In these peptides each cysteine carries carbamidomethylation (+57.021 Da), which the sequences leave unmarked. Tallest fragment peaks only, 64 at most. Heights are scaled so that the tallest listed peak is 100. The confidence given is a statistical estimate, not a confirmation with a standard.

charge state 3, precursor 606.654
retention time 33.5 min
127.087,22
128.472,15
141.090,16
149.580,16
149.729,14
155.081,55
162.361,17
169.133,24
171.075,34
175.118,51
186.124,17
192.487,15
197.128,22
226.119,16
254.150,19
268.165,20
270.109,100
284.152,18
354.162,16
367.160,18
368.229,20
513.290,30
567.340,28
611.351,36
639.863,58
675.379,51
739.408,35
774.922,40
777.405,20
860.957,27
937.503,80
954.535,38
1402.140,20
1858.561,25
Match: PGDAGAAGPVAPLCPGRVR
P(correct): 99%
PTMs: only the fixed ones
Molecular formula: C77H128N26O23S
Calculated monoisotopic mass: 1816.9366 Da
Explained intensity: 73%
Bonds covered: 10 of 18
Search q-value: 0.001
Protein match: Alpha-2-HS-glycoprotein (Ahsg, P24090)
Precursor neutral mass: 1816.940 Da
Identified fragments: 270.109 [b3], 937.503 [y8-NH3], 639.863 [y12 2+], 155.081 [b2], 675.379 [y13 2+], 175.118 [y1], 774.922 [y16 2+], 954.535 [y8], 611.351 [y11 2+], 739.408 [y15 2+], 513.290 [y9 2+], 567.340 [y5-NH3], 860.957 [y18 2+], 169.133 [internal PV-CO], 127.087 [a2], 197.128 [internal PV], 268.165 [internal PVA], 254.150 [internal GPV], 226.119 [internal AGP]

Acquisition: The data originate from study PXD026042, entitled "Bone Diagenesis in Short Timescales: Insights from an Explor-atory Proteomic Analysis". The sample comes from Rattus rattus. Recorded for this sample: material: limb bone; extract: acid-insoluble guanidine hydrochloride extract. Peptides were generated by digestion with trypsin. Instrument: Q Exactive HF.